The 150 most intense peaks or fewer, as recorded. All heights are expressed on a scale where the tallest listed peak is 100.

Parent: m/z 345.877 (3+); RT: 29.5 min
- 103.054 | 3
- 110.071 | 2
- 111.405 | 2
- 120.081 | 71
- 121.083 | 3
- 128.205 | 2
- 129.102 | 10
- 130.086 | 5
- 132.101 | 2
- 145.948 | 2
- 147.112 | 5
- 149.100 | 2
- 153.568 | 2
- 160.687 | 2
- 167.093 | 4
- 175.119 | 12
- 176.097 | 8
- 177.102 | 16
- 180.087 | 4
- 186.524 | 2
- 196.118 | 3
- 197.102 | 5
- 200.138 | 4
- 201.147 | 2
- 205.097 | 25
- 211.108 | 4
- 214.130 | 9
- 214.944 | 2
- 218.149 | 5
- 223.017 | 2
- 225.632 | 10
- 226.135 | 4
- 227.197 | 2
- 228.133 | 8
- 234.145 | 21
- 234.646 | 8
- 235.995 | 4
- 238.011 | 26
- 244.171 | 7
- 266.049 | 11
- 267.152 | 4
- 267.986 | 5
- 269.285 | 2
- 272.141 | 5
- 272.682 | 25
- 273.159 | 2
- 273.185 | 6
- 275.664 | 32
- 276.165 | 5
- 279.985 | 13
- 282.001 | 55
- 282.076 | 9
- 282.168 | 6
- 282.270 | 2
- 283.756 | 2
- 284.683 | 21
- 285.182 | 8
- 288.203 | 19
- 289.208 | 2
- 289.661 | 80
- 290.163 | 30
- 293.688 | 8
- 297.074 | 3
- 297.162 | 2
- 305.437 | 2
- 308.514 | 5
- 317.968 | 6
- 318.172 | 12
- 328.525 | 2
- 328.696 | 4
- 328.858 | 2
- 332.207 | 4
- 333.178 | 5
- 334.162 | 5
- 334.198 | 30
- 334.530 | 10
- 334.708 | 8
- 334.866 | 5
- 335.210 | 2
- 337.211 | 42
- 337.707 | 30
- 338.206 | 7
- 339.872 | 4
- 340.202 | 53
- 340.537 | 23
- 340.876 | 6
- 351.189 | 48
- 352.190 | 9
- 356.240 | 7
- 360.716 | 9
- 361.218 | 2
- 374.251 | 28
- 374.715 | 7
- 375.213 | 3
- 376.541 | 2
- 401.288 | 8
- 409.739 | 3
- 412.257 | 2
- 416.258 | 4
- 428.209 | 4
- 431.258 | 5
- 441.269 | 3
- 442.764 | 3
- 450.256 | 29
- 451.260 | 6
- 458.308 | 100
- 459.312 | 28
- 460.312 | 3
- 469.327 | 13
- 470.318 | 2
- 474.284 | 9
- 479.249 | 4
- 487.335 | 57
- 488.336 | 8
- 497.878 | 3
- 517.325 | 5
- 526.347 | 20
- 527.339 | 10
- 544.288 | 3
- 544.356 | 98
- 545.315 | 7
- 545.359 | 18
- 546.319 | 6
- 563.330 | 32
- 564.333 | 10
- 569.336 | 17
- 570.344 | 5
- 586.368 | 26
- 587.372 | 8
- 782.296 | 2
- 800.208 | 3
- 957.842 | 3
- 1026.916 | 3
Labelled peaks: [(175.119, "y1"), (288.203, "y2"), (401.288, "y3"), (201.147, "y3^2"), (458.308, "y4"), (586.368, "y5"), (293.688, "y5^2"), (214.130, "b2"), (351.189, "b3"), (176.097, "b3^2"), (450.256, "b4"), (225.632, "b4^2"), (289.661, "b5^2"), (318.172, "b6^2"), (374.715, "b7^2"), (431.258, "b8^2"), (569.336, "y5-NH3"), (334.708, "y6-NH3^2"), (196.118, "b2-H2O"), (197.102, "b2-NH3"), (333.178, "b3-H2O"), (334.162, "b3-NH3"), (167.093, "b3-H2O^2"), (339.872, "parent-H2O^3"), (340.202, "parent-NH3^3"), (412.257, "internal-QGIL"), (110.071, "immonium H"), (226.135, "b4^2+i"), (289.208, "y2+i"), (290.163, "b5^2+i"), (335.210, "y6-NH3^2+i"), (340.537, "parent-NH3^3+i"), (352.190, "b3+i"), (375.213, "b7^2+i"), (451.260, "b4+i"), (459.312, "y4+i"), (460.312, "y4+2i"), (570.344, "y5-NH3+i"), (587.372, "y5+i")]
Match: GRHVQGILR
Confidence: firm
Modifications: none
Calculated mass: 1034.6097 Da
Bonds covered: 7 of 8
Precursor neutral mass: 1034.609 Da
Order not fixed by the main ion series: G1-R2

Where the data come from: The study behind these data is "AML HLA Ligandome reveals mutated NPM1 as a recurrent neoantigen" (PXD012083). The sample was taken from Homo sapiens. Protease digestion: not performed. Method used for fragmentation: CID.